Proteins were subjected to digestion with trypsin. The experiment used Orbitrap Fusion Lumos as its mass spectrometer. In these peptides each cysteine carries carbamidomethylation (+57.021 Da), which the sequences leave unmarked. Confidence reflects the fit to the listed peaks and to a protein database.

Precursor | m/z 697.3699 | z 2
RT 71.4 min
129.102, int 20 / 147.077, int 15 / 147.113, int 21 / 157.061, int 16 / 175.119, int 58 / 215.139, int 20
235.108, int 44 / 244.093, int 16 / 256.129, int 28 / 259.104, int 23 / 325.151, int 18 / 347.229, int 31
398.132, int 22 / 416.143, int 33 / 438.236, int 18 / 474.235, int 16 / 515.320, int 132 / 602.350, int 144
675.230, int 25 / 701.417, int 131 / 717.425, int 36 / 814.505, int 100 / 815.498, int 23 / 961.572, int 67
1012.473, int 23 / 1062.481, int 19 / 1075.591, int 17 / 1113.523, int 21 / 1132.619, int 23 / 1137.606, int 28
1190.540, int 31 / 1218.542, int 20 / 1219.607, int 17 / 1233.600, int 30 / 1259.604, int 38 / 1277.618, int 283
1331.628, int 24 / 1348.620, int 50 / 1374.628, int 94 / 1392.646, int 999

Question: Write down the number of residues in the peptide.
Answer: Its length is 14 residues.

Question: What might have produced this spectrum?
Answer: SSSGNFLVSPASIK 0.99

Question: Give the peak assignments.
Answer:
129.102,y1-H2O
147.077,a2
147.113,y1
157.061,b2-H2O
244.093,b3-H2O
256.129,int. SPA
259.104,int. SGN
347.229,y3
416.143,b5-NH3
515.320,y5
602.350,y6
701.417,y7
814.505,y8
961.572,y9

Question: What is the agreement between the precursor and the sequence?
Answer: Theoretical m/z = 697.3697, thus error = +0.3 ppm.

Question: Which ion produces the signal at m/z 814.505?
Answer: At m/z 814.505 the ion is y8, which denotes the last 8 residues (LVSPASIK), charge 1+.